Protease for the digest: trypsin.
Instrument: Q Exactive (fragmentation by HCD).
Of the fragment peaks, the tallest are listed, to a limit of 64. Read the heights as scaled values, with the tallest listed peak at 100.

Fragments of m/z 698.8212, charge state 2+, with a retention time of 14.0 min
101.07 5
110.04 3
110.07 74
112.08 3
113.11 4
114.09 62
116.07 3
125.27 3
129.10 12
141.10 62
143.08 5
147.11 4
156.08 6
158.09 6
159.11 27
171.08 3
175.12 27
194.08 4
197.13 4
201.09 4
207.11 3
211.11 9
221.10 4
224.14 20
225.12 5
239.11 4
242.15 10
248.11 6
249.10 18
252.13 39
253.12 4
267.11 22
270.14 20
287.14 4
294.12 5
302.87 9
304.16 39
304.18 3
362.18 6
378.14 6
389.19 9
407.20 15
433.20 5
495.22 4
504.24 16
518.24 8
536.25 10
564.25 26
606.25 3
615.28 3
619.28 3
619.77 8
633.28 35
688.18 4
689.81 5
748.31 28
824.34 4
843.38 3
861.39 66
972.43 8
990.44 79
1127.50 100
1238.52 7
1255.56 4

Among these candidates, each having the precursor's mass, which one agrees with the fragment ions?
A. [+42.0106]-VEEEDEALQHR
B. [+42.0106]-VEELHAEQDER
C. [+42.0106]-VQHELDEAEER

C.

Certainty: 0.85
Ion assignments: 1127.50 [y9], 990.44 [y8], 110.07 [imm. H], 861.39 [y7], 114.09 [a1], 252.13 [b2-H2O], 304.16 [y2], 633.28 [y5], 748.31 [y6], 175.12 [y1], 564.25 [y9(2+)], 267.11 [HE internal], 270.14 [b2], 249.10 [HE-H2O internal], 504.24 [y4], 407.20 [b3], 242.15 [a2], 536.25 [b4], 389.19 [b3-H2O], 518.24 [b4-H2O], 972.43 [y8-H2O], 1238.52 [y10-NH3], 158.09 [y1-NH3], 433.20 [y3], 689.81 [prec-H2O(2+)], 101.07 [imm. Q], 1255.56 [y10], 495.22 [HELD internal], 253.12 [b2-NH3], 287.14 [y2-NH3], 239.11 [HE-CO internal], 201.09 [EA internal], 619.28 [y10-H2O(2+)], 615.28 [y5-H2O], 843.38 [y7-H2O]